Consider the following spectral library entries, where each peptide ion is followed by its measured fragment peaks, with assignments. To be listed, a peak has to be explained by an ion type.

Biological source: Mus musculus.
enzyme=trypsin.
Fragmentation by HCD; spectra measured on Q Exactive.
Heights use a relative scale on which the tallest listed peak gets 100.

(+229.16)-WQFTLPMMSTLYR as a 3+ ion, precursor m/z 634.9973
104.053(15.54) immonium M, 112.087(4.39) immonium R-NH3, 120.081(90.14) immonium F, 136.075(16.39) immonium Y,
158.092(10.40) y1-NH3, 175.119(45.53) y1, 201.105(63.57) int PM-CO, 229.100(48.12) int PM,
230.170(49.05) tag ion, 284.160(7.16) int STL-H2O, 302.116(9.96) int MST-H2O, 302.170(4.16) int STL,
320.127(4.22) int MST, 321.155(20.28) y2-NH3, 338.181(10.02) y2, 360.140(9.70) int PMM,
388.253(11.87) a1, 416.249(44.85) b1, 434.239(4.32) y3-NH3, 451.265(5.91) y3,
516.312(11.29) a2, 544.307(100.00) b2, 552.313(8.79) y4, 639.344(33.20) y5,
663.380(16.14) a3, 691.375(49.88) b3, 764.427(12.94) a4, 770.384(51.27) y6,
774.412(40.55) b4-H2O, 792.422(48.75) b4, 877.511(6.05) a5, 887.496(5.73) b5-H2O,
901.424(31.62) y7, 905.505(13.84) b5, 998.477(52.10) y8
How sure: near certain, 99%

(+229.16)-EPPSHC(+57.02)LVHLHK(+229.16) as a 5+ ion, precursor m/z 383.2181
110.071(100.00) immonium H, 197.103(4.10) int SH-CO, 207.087(3.86) int SH-H2O, 223.155(8.64) int HL-CO,
225.098(15.11) int SH, 230.170(72.75) tag ion, 237.134(3.56) int VH, 246.127(5.50) int C(+57.02)L-CO,
251.150(11.40) int HL, 257.170(26.17) y2++, 274.121(4.55) int C(+57.02)L, 298.096(5.65) int HC(+57.02),
313.712(8.36) y3++, 331.217(28.78) a1, 350.218(4.71) int LVH, 359.212(72.61) b1,
376.275(40.21) y1, 385.128(4.29) int SHC(+57.02), 424.911(6.51) y8+++, 431.776(4.17) y5++,
453.922(3.24) y9+++, 456.265(10.86) b2, 488.317(3.94) y6++, 498.212(4.08) int SHC(+57.02)L,
510.249(6.68) int HC(+57.02)LV, 513.334(45.95) y2, 568.333(12.12) y7++, 626.417(13.68) y3,
680.377(3.04) y9++, 694.332(2.80) int PSHC(+57.02)LV, 763.475(6.17) y4
How sure: near certain, 99%

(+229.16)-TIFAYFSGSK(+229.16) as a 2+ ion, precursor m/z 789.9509
120.081(8.73) immonium F, 136.075(12.10) immonium Y, 230.170(100.00) tag ion, 235.107(2.02) int AY,
261.159(3.19) int IF, 303.222(19.60) a1, 331.217(60.67) b1, 332.196(2.94) int IFA,
376.275(27.94) y1, 382.175(3.07) int FAY, 416.306(15.50) a2, 426.290(6.07) b2-H2O,
444.301(38.66) b2, 463.307(10.01) y2, 520.328(18.43) y3, 563.374(9.40) a3,
591.369(36.21) b3, 607.360(28.88) y4, 634.411(5.77) a4, 662.406(35.16) b4,
754.428(26.94) y5, 780.944(3.28) precursor-H2O++, 797.474(7.50) a5, 825.469(20.95) b5,
917.491(19.64) y6, 944.541(3.83) a6, 972.536(8.24) b6, 988.528(16.96) y7,
1059.571(4.29) b7, 1116.591(1.95) b8, 1135.596(16.90) y8, 1248.679(6.21) y9
How sure: near certain, 99%